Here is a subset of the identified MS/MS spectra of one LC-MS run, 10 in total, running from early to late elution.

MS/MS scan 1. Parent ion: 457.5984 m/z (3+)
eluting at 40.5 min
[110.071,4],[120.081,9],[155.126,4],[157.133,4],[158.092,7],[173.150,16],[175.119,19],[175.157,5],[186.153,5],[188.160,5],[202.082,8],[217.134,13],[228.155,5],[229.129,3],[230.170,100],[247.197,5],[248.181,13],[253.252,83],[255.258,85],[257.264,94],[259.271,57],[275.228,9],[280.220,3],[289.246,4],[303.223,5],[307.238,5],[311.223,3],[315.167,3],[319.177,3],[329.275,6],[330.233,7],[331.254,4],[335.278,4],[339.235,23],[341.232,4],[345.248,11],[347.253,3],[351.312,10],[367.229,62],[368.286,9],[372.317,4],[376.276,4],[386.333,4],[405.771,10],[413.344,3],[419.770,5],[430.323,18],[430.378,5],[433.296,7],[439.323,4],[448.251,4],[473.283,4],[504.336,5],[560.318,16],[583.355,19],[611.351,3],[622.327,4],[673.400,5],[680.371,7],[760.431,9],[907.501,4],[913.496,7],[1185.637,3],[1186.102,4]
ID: (tmt)-HPFSLSNIAR
Match confidence: very high, 99%
Other possibilities: none found
Peak annotations:
[110.071,4] (Imm-H),[120.081,9] (Imm-F),[155.126,4] (unknown),[157.133,4] (unknown),[158.092,7] (y1-NH3),[173.150,16] (unknown),[175.119,19] (y1),[175.157,5] (unknown),[186.153,5] (unknown),[188.160,5] (unknown),[202.082,8] (unknown),[217.134,13] (unknown),[228.155,5] (unknown),[229.129,3] (y2-NH3),[230.170,100] (whole tag),[247.197,5] (unknown),[248.181,13] (unknown),[253.252,83] (unknown),[255.258,85] (unknown),[257.264,94] (unknown),[259.271,57] (unknown),[275.228,9] (unknown),[280.220,3] (unknown),[289.246,4] (unknown),[303.223,5] (unknown),[307.238,5] (unknown),[311.223,3] (unknown),[315.167,3] (internal-LSN),[319.177,3] (unknown),[329.275,6] (unknown),[330.233,7] (unknown),[331.254,4] (unknown),[335.278,4] (unknown),[339.235,23] (a1),[341.232,4] (y3-H2O),[345.248,11] (unknown),[347.253,3] (unknown),[351.312,10] (unknown),[367.229,62] (b1),[368.286,9] (unknown),[372.317,4] (unknown),[376.276,4] (unknown),[386.333,4] (unknown),[405.771,10] (unknown),[413.344,3] (unknown),[419.770,5] (unknown),[430.323,18] (unknown),[430.378,5] (unknown),[433.296,7] (unknown),[439.323,4] (unknown),[448.251,4] (unknown),[473.283,4] (y4),[504.336,5] (unknown),[560.318,16] (y5),[583.355,19] (a3),[611.351,3] (b3),[622.327,4] (unknown),[673.400,5] (y6),[680.371,7] (b4-H2O),[760.431,9] (y7),[907.501,4] (y8),[913.496,7] (unknown),[1185.637,3] (unknown),[1186.102,4] (unknown)

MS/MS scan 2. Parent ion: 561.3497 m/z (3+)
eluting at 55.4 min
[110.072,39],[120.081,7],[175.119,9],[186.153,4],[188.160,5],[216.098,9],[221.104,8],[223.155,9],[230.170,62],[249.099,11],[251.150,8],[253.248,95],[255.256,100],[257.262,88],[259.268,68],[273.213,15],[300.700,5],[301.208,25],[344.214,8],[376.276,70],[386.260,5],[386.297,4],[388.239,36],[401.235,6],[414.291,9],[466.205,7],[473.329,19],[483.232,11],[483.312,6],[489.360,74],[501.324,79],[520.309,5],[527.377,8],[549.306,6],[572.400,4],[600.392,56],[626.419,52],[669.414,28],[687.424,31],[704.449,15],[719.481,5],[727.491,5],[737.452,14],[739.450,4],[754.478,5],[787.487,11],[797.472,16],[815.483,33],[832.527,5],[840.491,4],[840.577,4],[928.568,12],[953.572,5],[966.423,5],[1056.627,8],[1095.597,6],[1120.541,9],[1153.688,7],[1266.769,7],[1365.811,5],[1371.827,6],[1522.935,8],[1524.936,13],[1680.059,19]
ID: (tmt)-ASIVSQLQHLK(tmt)
Match confidence: very high, 99%
Other possibilities: none found
Peak annotations:
[110.072,39] (Imm-H),[120.081,7] (unknown),[175.119,9] (unknown),[186.153,4] (unknown),[188.160,5] (unknown),[216.098,9] (internal-SQ),[221.104,8] (unknown),[223.155,9] (internal-HL-CO),[230.170,62] (whole tag),[249.099,11] (unknown),[251.150,8] (internal-HL),[253.248,95] (unknown),[255.256,100] (unknown),[257.262,88] (unknown),[259.268,68] (unknown),[273.213,15] (a1),[300.700,5] (unknown),[301.208,25] (b1),[344.214,8] (unknown),[376.276,70] (y1),[386.260,5] (unknown),[386.297,4] (unknown),[388.239,36] (b2),[401.235,6] (unknown),[414.291,9] (unknown),[466.205,7] (unknown),[473.329,19] (a3),[483.232,11] (unknown),[483.312,6] (b3-H2O),[489.360,74] (y2),[501.324,79] (b3),[520.309,5] (unknown),[527.377,8] (unknown),[549.306,6] (unknown),[572.400,4] (a4),[600.392,56] (b4),[626.419,52] (y3),[669.414,28] (b5-H2O),[687.424,31] (b5),[704.449,15] (unknown),[719.481,5] (unknown),[727.491,5] (unknown),[737.452,14] (y4-NH3),[739.450,4] (unknown),[754.478,5] (y4),[787.487,11] (a6),[797.472,16] (b6-H2O),[815.483,33] (b6),[832.527,5] (unknown),[840.491,4] (unknown),[840.577,4] (unknown),[928.568,12] (b7),[953.572,5] (unknown),[966.423,5] (unknown),[1056.627,8] (b8),[1095.597,6] (unknown),[1120.541,9] (unknown),[1153.688,7] (unknown),[1266.769,7] (unknown),[1365.811,5] (unknown),[1371.827,6] (unknown),[1522.935,8] (unknown),[1524.936,13] (unknown),[1680.059,19] (unknown)

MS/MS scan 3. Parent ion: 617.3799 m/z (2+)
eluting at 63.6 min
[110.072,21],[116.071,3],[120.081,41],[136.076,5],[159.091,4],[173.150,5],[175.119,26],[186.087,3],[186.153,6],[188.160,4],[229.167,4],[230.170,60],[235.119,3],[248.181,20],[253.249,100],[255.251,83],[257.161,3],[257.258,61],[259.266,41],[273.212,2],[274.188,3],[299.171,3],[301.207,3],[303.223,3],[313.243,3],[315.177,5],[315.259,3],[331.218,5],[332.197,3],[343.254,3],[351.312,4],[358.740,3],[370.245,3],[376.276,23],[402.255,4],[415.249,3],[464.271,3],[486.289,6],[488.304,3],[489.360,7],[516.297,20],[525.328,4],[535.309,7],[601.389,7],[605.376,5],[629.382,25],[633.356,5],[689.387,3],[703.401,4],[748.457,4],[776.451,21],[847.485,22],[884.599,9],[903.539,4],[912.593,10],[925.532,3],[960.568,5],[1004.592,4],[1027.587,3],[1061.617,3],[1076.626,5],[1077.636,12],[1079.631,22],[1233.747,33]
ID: (tmt)-TANLFALVR
Match confidence: very high, 99%
Other possibilities: none found
Peak annotations:
[110.072,21] (unknown),[116.071,3] (unknown),[120.081,41] (Imm-F),[136.076,5] (unknown),[159.091,4] (unknown),[173.150,5] (unknown),[175.119,26] (y1),[186.087,3] (unknown),[186.153,6] (unknown),[188.160,4] (unknown),[229.167,4] (unknown),[230.170,60] (whole tag),[235.119,3] (unknown),[248.181,20] (unknown),[253.249,100] (unknown),[255.251,83] (unknown),[257.161,3] (y2-NH3),[257.258,61] (unknown),[259.266,41] (unknown),[273.212,2] (unknown),[274.188,3] (y2),[299.171,3] (internal-ANL),[301.207,3] (unknown),[303.223,3] (a1),[313.243,3] (unknown),[315.177,5] (unknown),[315.259,3] (unknown),[331.218,5] (b1),[332.197,3] (internal-LFA),[343.254,3] (unknown),[351.312,4] (unknown),[358.740,3] (unknown),[370.245,3] (y3-NH3),[376.276,23] (unknown),[402.255,4] (b2),[415.249,3] (unknown),[464.271,3] (unknown),[486.289,6] (unknown),[488.304,3] (a3),[489.360,7] (unknown),[516.297,20] (b3),[525.328,4] (unknown),[535.309,7] (unknown),[601.389,7] (a4),[605.376,5] (y5),[629.382,25] (b4),[633.356,5] (unknown),[689.387,3] (unknown),[703.401,4] (unknown),[748.457,4] (a5),[776.451,21] (b5),[847.485,22] (b6),[884.599,9] (unknown),[903.539,4] (y8),[912.593,10] (unknown),[925.532,3] (unknown),[960.568,5] (b7),[1004.592,4] (unknown),[1027.587,3] (unknown),[1061.617,3] (unknown),[1076.626,5] (unknown),[1077.636,12] (unknown),[1079.631,22] (unknown),[1233.747,33] (precursor)

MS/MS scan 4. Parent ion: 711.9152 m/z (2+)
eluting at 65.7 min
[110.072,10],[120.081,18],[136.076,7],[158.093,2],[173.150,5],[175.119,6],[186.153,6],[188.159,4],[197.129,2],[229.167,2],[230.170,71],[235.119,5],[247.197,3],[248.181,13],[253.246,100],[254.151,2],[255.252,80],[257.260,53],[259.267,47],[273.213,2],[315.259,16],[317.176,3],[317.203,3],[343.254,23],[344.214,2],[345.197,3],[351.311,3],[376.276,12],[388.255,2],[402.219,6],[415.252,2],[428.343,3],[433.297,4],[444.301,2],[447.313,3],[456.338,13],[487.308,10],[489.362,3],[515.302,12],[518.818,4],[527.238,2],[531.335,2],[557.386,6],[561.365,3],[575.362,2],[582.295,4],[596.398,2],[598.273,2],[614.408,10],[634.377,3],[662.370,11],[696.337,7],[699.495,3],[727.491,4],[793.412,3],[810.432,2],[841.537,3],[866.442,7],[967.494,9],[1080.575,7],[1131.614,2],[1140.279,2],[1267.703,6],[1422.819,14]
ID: [+229.1629]-LLTGLNC[+45.9877]GK[+229.1629]
Match confidence: high, 90%
Other possibilities: none found
Peak annotations:
[110.072,10] (unknown),[120.081,18] (unknown),[136.076,7] (unknown),[158.093,2] (unknown),[173.150,5] (unknown),[175.119,6] (unknown),[186.153,6] (unknown),[188.159,4] (unknown),[197.129,2] (unknown),[229.167,2] (unknown),[230.170,71] (whole tag),[235.119,5] (unknown),[247.197,3] (unknown),[248.181,13] (unknown),[253.246,100] (unknown),[254.151,2] (unknown),[255.252,80] (unknown),[257.260,53] (unknown),[259.267,47] (unknown),[273.213,2] (unknown),[315.259,16] (a1),[317.176,3] (unknown),[317.203,3] (unknown),[343.254,23] (b1),[344.214,2] (unknown),[345.197,3] (unknown),[351.311,3] (unknown),[376.276,12] (y1),[388.255,2] (unknown),[402.219,6] (unknown),[415.252,2] (unknown),[428.343,3] (a2),[433.297,4] (y2),[444.301,2] (unknown),[447.313,3] (unknown),[456.338,13] (b2),[487.308,10] (unknown),[489.362,3] (unknown),[515.302,12] (unknown),[518.818,4] (unknown),[527.238,2] (unknown),[531.335,2] (unknown),[557.386,6] (b3),[561.365,3] (unknown),[575.362,2] (unknown),[582.295,4] (y3),[596.398,2] (b4-H2O),[598.273,2] (unknown),[614.408,10] (b4),[634.377,3] (unknown),[662.370,11] (unknown),[696.337,7] (y4),[699.495,3] (a5),[727.491,4] (b5),[793.412,3] (unknown),[810.432,2] (unknown),[841.537,3] (b6),[866.442,7] (y6),[967.494,9] (y7),[1080.575,7] (y8),[1131.614,2] (unknown),[1140.279,2] (unknown),[1267.703,6] (unknown),[1422.819,14] (precursor)

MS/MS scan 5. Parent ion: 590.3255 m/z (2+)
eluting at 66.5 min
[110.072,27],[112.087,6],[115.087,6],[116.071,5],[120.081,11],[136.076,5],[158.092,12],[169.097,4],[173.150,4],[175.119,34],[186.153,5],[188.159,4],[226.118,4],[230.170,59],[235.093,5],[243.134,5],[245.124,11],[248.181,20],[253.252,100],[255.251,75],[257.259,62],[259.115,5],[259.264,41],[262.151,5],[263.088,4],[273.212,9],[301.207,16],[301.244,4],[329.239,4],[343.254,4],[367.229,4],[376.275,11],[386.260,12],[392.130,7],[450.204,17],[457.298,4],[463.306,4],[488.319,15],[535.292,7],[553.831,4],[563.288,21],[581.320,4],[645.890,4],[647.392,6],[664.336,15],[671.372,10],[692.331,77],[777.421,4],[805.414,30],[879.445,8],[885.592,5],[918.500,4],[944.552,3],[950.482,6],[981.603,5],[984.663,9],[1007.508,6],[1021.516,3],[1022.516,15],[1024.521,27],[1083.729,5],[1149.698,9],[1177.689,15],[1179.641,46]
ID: [+229.1629]-AC[+45.9877]LELLSR
Match confidence: high, 90%
Other possibilities: none found
Peak annotations:
[110.072,27] (unknown),[112.087,6] (Imm-R-NH3),[115.087,6] (unknown),[116.071,5] (unknown),[120.081,11] (unknown),[136.076,5] (unknown),[158.092,12] (y1-NH3),[169.097,4] (unknown),[173.150,4] (unknown),[175.119,34] (y1),[186.153,5] (unknown),[188.159,4] (unknown),[226.118,4] (unknown),[230.170,59] (whole tag),[235.093,5] (unknown),[243.134,5] (unknown),[245.124,11] (y2-NH3),[248.181,20] (unknown),[253.252,100] (unknown),[255.251,75] (unknown),[257.259,62] (unknown),[259.115,5] (unknown),[259.264,41] (unknown),[262.151,5] (y2),[263.088,4] (unknown),[273.212,9] (a1),[301.207,16] (b1),[301.244,4] (unknown),[329.239,4] (unknown),[343.254,4] (unknown),[367.229,4] (unknown),[376.275,11] (unknown),[386.260,12] (unknown),[392.130,7] (internal-C[+45.9877]LE),[450.204,17] (b2),[457.298,4] (unknown),[463.306,4] (unknown),[488.319,15] (y4),[535.292,7] (a3),[553.831,4] (unknown),[563.288,21] (b3),[581.320,4] (precursor-H2O 2+),[645.890,4] (unknown),[647.392,6] (unknown),[664.336,15] (a4),[671.372,10] (unknown),[692.331,77] (b4),[777.421,4] (a5),[805.414,30] (b5),[879.445,8] (y7),[885.592,5] (unknown),[918.500,4] (b6),[944.552,3] (unknown),[950.482,6] (unknown),[981.603,5] (unknown),[984.663,9] (unknown),[1007.508,6] (unknown),[1021.516,3] (unknown),[1022.516,15] (unknown),[1024.521,27] (unknown),[1083.729,5] (unknown),[1149.698,9] (unknown),[1177.689,15] (unknown),[1179.641,46] (precursor)

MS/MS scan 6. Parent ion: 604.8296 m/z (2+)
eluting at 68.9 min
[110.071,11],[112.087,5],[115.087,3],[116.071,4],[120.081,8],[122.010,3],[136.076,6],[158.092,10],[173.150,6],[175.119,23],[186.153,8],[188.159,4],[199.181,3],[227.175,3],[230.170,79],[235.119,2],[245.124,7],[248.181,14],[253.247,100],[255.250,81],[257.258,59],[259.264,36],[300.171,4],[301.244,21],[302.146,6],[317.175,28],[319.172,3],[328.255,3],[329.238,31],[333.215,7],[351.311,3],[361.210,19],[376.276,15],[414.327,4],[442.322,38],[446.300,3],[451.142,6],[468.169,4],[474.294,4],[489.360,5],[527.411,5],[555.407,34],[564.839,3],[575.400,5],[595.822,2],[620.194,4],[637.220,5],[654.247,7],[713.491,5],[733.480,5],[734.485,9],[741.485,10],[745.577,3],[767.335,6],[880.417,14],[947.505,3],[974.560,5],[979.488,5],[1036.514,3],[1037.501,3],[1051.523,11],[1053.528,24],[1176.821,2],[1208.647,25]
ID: [+229.1629]-VLLWC[+45.9877]GSR
Match confidence: high, 90%
Other possibilities: none found
Peak annotations:
[110.071,11] (unknown),[112.087,5] (Imm-R-NH3),[115.087,3] (unknown),[116.071,4] (unknown),[120.081,8] (unknown),[122.010,3] (unknown),[136.076,6] (unknown),[158.092,10] (y1-NH3),[173.150,6] (unknown),[175.119,23] (y1),[186.153,8] (unknown),[188.159,4] (unknown),[199.181,3] (unknown),[227.175,3] (unknown),[230.170,79] (whole tag),[235.119,2] (unknown),[245.124,7] (y2-NH3),[248.181,14] (unknown),[253.247,100] (unknown),[255.250,81] (unknown),[257.258,59] (unknown),[259.264,36] (unknown),[300.171,4] (unknown),[301.244,21] (a1),[302.146,6] (y3-NH3),[317.175,28] (unknown),[319.172,3] (y3),[328.255,3] (unknown),[329.238,31] (b1),[333.215,7] (unknown),[351.311,3] (unknown),[361.210,19] (unknown),[376.276,15] (unknown),[414.327,4] (a2),[442.322,38] (b2),[446.300,3] (unknown),[451.142,6] (y4-NH3),[468.169,4] (y4),[474.294,4] (unknown),[489.360,5] (unknown),[527.411,5] (a3),[555.407,34] (b3),[564.839,3] (unknown),[575.400,5] (unknown),[595.822,2] (precursor-H2O 2+),[620.194,4] (unknown),[637.220,5] (y5-NH3),[654.247,7] (y5),[713.491,5] (a4),[733.480,5] (unknown),[734.485,9] (unknown),[741.485,10] (b4),[745.577,3] (unknown),[767.335,6] (y6),[880.417,14] (y7),[947.505,3] (b6),[974.560,5] (unknown),[979.488,5] (unknown),[1036.514,3] (unknown),[1037.501,3] (unknown),[1051.523,11] (unknown),[1053.528,24] (unknown),[1176.821,2] (unknown),[1208.647,25] (precursor)

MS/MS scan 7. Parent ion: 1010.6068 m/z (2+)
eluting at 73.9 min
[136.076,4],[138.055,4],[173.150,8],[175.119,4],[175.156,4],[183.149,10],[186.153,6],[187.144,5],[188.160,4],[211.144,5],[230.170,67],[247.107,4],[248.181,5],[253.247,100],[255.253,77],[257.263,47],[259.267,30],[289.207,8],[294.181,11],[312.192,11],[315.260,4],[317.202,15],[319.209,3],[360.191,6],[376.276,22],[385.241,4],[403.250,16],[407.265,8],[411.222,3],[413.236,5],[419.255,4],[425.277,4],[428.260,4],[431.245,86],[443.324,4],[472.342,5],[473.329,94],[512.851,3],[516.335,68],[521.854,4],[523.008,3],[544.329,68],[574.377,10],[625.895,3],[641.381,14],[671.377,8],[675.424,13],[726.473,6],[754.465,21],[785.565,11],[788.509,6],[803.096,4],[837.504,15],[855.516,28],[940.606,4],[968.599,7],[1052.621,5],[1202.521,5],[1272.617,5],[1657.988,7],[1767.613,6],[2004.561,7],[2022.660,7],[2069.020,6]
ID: (tmt)-SNLPITIYTLTTPK(tmt)
Match confidence: very high, 99%
Other possibilities: none found
Peak annotations:
[136.076,4] (Imm-Y),[138.055,4] (unknown),[173.150,8] (unknown),[175.119,4] (unknown),[175.156,4] (unknown),[183.149,10] (internal-LP-CO),[186.153,6] (unknown),[187.144,5] (unknown),[188.160,4] (unknown),[211.144,5] (internal-LP),[230.170,67] (whole tag),[247.107,4] (unknown),[248.181,5] (unknown),[253.247,100] (unknown),[255.253,77] (unknown),[257.263,47] (unknown),[259.267,30] (unknown),[289.207,8] (a1),[294.181,11] (internal-PIT-H2O),[312.192,11] (internal-PIT),[315.260,4] (unknown),[317.202,15] (b1),[319.209,3] (unknown),[360.191,6] (unknown),[376.276,22] (y1),[385.241,4] (unknown),[403.250,16] (a2),[407.265,8] (unknown),[411.222,3] (unknown),[413.236,5] (b2-H2O),[419.255,4] (unknown),[425.277,4] (internal-LPIT),[428.260,4] (unknown),[431.245,86] (b2),[443.324,4] (unknown),[472.342,5] (unknown),[473.329,94] (y2),[512.851,3] (unknown),[516.335,68] (a3),[521.854,4] (unknown),[523.008,3] (unknown),[544.329,68] (b3),[574.377,10] (y3),[625.895,3] (unknown),[641.381,14] (b4),[671.377,8] (unknown),[675.424,13] (y4),[726.473,6] (a5),[754.465,21] (b5),[785.565,11] (unknown),[788.509,6] (y5),[803.096,4] (unknown),[837.504,15] (b6-H2O),[855.516,28] (b6),[940.606,4] (a7),[968.599,7] (b7),[1052.621,5] (y7),[1202.521,5] (unknown),[1272.617,5] (unknown),[1657.988,7] (unknown),[1767.613,6] (unknown),[2004.561,7] (unknown),[2022.660,7] (unknown),[2069.020,6] (unknown)

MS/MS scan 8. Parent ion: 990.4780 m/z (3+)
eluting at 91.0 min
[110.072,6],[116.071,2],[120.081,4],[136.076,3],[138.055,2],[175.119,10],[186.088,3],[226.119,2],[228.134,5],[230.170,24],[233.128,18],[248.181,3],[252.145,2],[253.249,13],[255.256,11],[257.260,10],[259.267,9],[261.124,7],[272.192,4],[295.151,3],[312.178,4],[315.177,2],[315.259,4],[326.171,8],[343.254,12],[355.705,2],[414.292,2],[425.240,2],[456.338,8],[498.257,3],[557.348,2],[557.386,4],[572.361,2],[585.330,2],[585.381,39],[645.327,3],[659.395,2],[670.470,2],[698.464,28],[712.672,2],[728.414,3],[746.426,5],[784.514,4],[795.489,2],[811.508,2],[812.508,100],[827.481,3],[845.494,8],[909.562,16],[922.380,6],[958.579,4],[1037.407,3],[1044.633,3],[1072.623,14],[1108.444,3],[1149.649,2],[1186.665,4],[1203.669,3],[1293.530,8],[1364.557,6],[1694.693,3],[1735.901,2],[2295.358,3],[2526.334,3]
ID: [+229.1629]-IIEINPYMLGTMAGGAADC[+45.9877]QFWHR
Match confidence: high, 90%
Other possibilities: none found
Peak annotations:
[110.072,6] (Imm-H),[116.071,2] (unknown),[120.081,4] (Imm-F),[136.076,3] (Imm-Y),[138.055,2] (unknown),[175.119,10] (y1),[186.088,3] (internal-AGG),[226.119,2] (unknown),[228.134,5] (internal-IN),[230.170,24] (whole tag),[233.128,18] (internal-PY-CO),[248.181,3] (unknown),[252.145,2] (unknown),[253.249,13] (unknown),[255.256,11] (unknown),[257.260,10] (unknown),[259.267,9] (unknown),[261.124,7] (internal-PY),[272.192,4] (unknown),[295.151,3] (y2-NH3),[312.178,4] (y2),[315.177,2] (unknown),[315.259,4] (a1),[326.171,8] (unknown),[343.254,12] (b1),[355.705,2] (unknown),[414.292,2] (unknown),[425.240,2] (unknown),[456.338,8] (b2),[498.257,3] (y3),[557.348,2] (unknown),[557.386,4] (a3),[572.361,2] (unknown),[585.330,2] (unknown),[585.381,39] (b3),[645.327,3] (y4),[659.395,2] (unknown),[670.470,2] (a4),[698.464,28] (b4),[712.672,2] (unknown),[728.414,3] (unknown),[746.426,5] (unknown),[784.514,4] (a5),[795.489,2] (unknown),[811.508,2] (unknown),[812.508,100] (b5),[827.481,3] (unknown),[845.494,8] (unknown),[909.562,16] (b6),[922.380,6] (y6),[958.579,4] (unknown),[1037.407,3] (y7),[1044.633,3] (a7),[1072.623,14] (b7),[1108.444,3] (y8),[1149.649,2] (unknown),[1186.665,4] (unknown),[1203.669,3] (b8),[1293.530,8] (y11),[1364.557,6] (y12),[1694.693,3] (unknown),[1735.901,2] (unknown),[2295.358,3] (unknown),[2526.334,3] (unknown)

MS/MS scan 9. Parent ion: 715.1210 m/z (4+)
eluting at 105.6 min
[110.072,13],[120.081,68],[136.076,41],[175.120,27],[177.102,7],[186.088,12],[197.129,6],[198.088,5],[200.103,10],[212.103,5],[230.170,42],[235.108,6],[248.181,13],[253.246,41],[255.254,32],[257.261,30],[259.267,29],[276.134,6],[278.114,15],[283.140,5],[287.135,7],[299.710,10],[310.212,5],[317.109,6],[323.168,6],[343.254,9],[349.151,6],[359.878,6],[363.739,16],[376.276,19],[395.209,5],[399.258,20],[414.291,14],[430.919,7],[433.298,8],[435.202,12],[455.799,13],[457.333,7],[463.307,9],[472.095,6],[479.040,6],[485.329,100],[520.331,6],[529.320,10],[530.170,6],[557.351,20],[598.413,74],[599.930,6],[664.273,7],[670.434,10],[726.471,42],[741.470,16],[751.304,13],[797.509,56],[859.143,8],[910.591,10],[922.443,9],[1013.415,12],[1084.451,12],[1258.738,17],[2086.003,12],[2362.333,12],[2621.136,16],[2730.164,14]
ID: (tmt)-LAAIQALYNALGFAQANFSNDMER
Match confidence: very high, 99%
Other possibilities: none found
Peak annotations:
[110.072,13] (unknown),[120.081,68] (Imm-F),[136.076,41] (Imm-Y),[175.120,27] (y1),[177.102,7] (unknown),[186.088,12] (internal-NA),[197.129,6] (unknown),[198.088,5] (unknown),[200.103,10] (internal-QA),[212.103,5] (unknown),[230.170,42] (whole tag),[235.108,6] (internal-FS),[248.181,13] (unknown),[253.246,41] (unknown),[255.254,32] (unknown),[257.261,30] (unknown),[259.267,29] (unknown),[276.134,6] (internal-GFA),[278.114,15] (internal-YN),[283.140,5] (unknown),[287.135,7] (y2-NH3),[299.710,10] (unknown),[310.212,5] (unknown),[317.109,6] (internal-SND),[323.168,6] (unknown),[343.254,9] (b1),[349.151,6] (internal-YNA),[359.878,6] (unknown),[363.739,16] (unknown),[376.276,19] (unknown),[395.209,5] (unknown),[399.258,20] (unknown),[414.291,14] (b2),[430.919,7] (unknown),[433.298,8] (unknown),[435.202,12] (y3),[455.799,13] (unknown),[457.333,7] (a3),[463.307,9] (unknown),[472.095,6] (unknown),[479.040,6] (unknown),[485.329,100] (b3),[520.331,6] (unknown),[529.320,10] (unknown),[530.170,6] (unknown),[557.351,20] (unknown),[598.413,74] (b4),[599.930,6] (unknown),[664.273,7] (y5),[670.434,10] (unknown),[726.471,42] (b5),[741.470,16] (unknown),[751.304,13] (y6),[797.509,56] (b6),[859.143,8] (unknown),[910.591,10] (b7),[922.443,9] (unknown),[1013.415,12] (unknown),[1084.451,12] (unknown),[1258.738,17] (b10),[2086.003,12] (unknown),[2362.333,12] (unknown),[2621.136,16] (unknown),[2730.164,14] (unknown)

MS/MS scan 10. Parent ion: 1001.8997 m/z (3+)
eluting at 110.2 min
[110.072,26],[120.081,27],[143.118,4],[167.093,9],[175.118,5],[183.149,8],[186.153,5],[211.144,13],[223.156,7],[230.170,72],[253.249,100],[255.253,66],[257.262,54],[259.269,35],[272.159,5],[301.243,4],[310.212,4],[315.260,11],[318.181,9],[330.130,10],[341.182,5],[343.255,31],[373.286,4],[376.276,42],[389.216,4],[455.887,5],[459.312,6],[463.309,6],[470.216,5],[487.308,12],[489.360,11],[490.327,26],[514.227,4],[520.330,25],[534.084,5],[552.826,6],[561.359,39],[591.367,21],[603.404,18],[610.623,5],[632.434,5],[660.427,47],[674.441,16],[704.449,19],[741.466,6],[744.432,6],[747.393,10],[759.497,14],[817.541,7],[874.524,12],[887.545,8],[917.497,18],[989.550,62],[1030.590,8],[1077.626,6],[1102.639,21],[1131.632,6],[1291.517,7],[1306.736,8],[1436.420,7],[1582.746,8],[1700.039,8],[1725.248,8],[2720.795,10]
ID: (tmt)-LFAVVDDIFGLFQGHIDNVANLK(tmt)
Match confidence: very high, 99%
Other possibilities: none found
Peak annotations:
[110.072,26] (Imm-H),[120.081,27] (Imm-F),[143.118,4] (unknown),[167.093,9] (unknown),[175.118,5] (unknown),[183.149,8] (unknown),[186.153,5] (unknown),[211.144,13] (unknown),[223.156,7] (unknown),[230.170,72] (whole tag),[253.249,100] (unknown),[255.253,66] (unknown),[257.262,54] (unknown),[259.269,35] (unknown),[272.159,5] (unknown),[301.243,4] (unknown),[310.212,4] (unknown),[315.260,11] (a1),[318.181,9] (internal-FAV),[330.130,10] (internal-VDD),[341.182,5] (unknown),[343.255,31] (b1),[373.286,4] (unknown),[376.276,42] (y1),[389.216,4] (internal-LFQ),[455.887,5] (unknown),[459.312,6] (unknown),[463.309,6] (unknown),[470.216,5] (internal-FQGH),[487.308,12] (unknown),[489.360,11] (y2),[490.327,26] (b2),[514.227,4] (unknown),[520.330,25] (unknown),[534.084,5] (unknown),[552.826,6] (unknown),[561.359,39] (b3),[591.367,21] (unknown),[603.404,18] (y3),[610.623,5] (unknown),[632.434,5] (a4),[660.427,47] (b4),[674.441,16] (y4),[704.449,19] (unknown),[741.466,6] (unknown),[744.432,6] (unknown),[747.393,10] (unknown),[759.497,14] (b5),[817.541,7] (unknown),[874.524,12] (b6),[887.545,8] (y6),[917.497,18] (unknown),[989.550,62] (b7),[1030.590,8] (unknown),[1077.626,6] (unknown),[1102.639,21] (b8),[1131.632,6] (unknown),[1291.517,7] (unknown),[1306.736,8] (b10),[1436.420,7] (unknown),[1582.746,8] (unknown),[1700.039,8] (unknown),[1725.248,8] (unknown),[2720.795,10] (unknown)

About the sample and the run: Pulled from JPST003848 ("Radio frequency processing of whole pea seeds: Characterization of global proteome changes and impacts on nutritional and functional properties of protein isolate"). The sample was sourced from Lathyrus oleraceus subsp. oleraceus. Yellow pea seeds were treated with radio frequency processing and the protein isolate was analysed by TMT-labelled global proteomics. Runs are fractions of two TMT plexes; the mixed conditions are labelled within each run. Sample conditions: material: seed protein isolate. Digest: trypsin. Analysis was carried out on Q Exactive.